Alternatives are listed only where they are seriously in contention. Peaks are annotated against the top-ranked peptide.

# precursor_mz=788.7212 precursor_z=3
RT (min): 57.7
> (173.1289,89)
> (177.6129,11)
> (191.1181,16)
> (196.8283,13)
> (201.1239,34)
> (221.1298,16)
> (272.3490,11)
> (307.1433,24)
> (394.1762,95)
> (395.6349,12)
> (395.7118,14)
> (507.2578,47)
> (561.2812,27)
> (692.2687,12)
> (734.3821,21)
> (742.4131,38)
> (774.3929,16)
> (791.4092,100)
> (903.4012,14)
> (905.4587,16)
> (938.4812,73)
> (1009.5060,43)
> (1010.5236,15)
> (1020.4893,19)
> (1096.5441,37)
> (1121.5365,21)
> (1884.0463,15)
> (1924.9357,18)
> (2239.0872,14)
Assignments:
173.1289,a2
201.1239,b2
307.1433,y2
394.1762,y3
507.2578,y4
561.2812,b10++
734.3821,y6
742.4131,b7
774.3929,y7-NH3
791.4092,y7
905.4587,b8
938.4812,y8
1009.5060,y9
1020.4893,b9
1096.5441,y10
1121.5365,b10
Call: SIDNKALYDTFSAFGNILSC(cam)K, probability 99%
Modifications: carbamidomethylation on C20
Calculated monoisotopic mass: 2363.1467 Da
Mass error: -2.1 ppm
Backbone bonds with an ion: 13 of 20

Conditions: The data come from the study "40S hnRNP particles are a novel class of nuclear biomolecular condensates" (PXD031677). The origin of the sample is Homo sapiens. Digestion was done with trypsin.